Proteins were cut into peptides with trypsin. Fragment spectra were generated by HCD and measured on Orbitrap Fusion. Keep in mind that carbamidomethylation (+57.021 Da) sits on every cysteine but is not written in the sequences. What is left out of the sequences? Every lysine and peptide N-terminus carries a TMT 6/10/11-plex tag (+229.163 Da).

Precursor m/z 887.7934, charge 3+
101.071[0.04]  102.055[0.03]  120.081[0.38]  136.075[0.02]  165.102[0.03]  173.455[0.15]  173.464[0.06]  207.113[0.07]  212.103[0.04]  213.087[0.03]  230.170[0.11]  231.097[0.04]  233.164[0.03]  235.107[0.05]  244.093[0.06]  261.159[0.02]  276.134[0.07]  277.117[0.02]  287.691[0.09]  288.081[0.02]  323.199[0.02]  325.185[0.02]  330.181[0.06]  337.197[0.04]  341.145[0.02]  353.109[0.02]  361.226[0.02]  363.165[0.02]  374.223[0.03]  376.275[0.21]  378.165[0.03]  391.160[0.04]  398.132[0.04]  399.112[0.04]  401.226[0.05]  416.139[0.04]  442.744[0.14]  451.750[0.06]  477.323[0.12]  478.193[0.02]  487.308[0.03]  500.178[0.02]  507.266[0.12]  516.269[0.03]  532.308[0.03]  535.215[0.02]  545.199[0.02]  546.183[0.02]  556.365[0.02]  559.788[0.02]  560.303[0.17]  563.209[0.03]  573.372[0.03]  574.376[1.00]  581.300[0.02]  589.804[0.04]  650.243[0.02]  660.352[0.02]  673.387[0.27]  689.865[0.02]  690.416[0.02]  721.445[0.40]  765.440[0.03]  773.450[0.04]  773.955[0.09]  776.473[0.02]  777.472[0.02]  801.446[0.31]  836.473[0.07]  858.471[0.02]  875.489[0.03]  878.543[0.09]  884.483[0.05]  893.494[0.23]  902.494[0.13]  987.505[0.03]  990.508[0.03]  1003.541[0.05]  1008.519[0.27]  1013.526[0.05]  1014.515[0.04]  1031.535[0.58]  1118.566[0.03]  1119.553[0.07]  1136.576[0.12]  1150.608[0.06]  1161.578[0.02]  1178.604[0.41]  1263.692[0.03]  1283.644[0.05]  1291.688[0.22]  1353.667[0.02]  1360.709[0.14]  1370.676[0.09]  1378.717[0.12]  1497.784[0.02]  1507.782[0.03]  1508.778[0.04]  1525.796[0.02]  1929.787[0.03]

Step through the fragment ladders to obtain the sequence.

Precursor neutral mass is 2660.358 Da (m/z 887.7934, charge state 3+).

The y ladder begins at 19.018 (water plus a proton) and is read from the C-terminus:
y1 376.275: +357.257 = K(+229.16)
y2 477.323: +101.048 = T
y3 574.376: +97.053 = P
y4 721.445: +147.069 = F
y5 836.473: +115.028 = D
y6 893.494: +57.021 = G
y7 1008.519: +115.025 = D
y8 1136.576: +128.057 = Q
y9 1283.644: +147.068 = F
y10 1370.676: +87.032 = S
From the last y ion up to MH+: 1290.69 = a stretch that the mass alone does not identify

b-ion ladder, read starting at the N-terminus, from a single proton (1.007):
b2 374.223: +373.216 = a gap that fits G + S, after taking off the terminal +229.16 (order open)
b3 560.303: +186.080 = W
b4 673.387: +113.084 = L/I
b5 801.446: +128.059 = Q
b6 902.494: +101.048 = T
b7 1031.535: +129.041 = E
b8 1178.604: +147.069 = F
b9 1291.688: +113.084 = L/I
b10 1378.717: +87.029 = S
b11 1525.796: +147.079 = F

So far the sequence reads (373.216 Da)WLQTEFLSFQDGDFPTK, with masses in place of the unread parts. L is written for L/I.

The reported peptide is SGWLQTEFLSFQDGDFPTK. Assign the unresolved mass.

373.216 = [TMT6plex]-SG (calculated 373.216)
Its calculated mass is 2660.353 Da, and the precursor gives 2660.358.

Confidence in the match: 0.99
Peaks accounted for:
101.07: Q immonium
102.06: E immonium
120.08: F immonium
207.11: internal SF-CO
213.09: internal TE-H2O
230.17: tag ion
231.10: internal TE
233.16: internal FL-CO
235.11: internal SF
244.09: internal QD
261.16: internal FL
276.13: internal FQ
277.12: internal EF
287.69: y3++
288.08: internal DGD
361.23: y4++
363.17: internal SFQ
374.22: b2
376.28: y1
378.17: internal TEF
391.16: internal FQD
416.14: internal QDGD
477.32: y2
478.19: internal SFQD
532.31: a3
556.37: y3-H2O
559.79: y8-H2O++
560.30: b3
574.38: y3
673.39: b4
721.45: y4
773.45: a5
801.45: b5
836.47: y5
875.49: y6-H2O
884.48: b6-H2O
893.49: y6
902.49: b6
990.51: y7-H2O
1003.54: a7
1008.52: y7
1013.53: b7-H2O
1014.52: b7-NH3
1031.54: b7
1118.57: y8-H2O
1119.55: y8-NH3
1136.58: y8
1150.61: a8
1161.58: b8-NH3
1178.60: b8
1263.69: a9
1283.64: y9
1291.69: b9
1360.71: b10-H2O
1370.68: y10
1378.72: b10
1497.78: a11
1507.78: b11-H2O
1508.78: b11-H2O M+1
1525.80: b11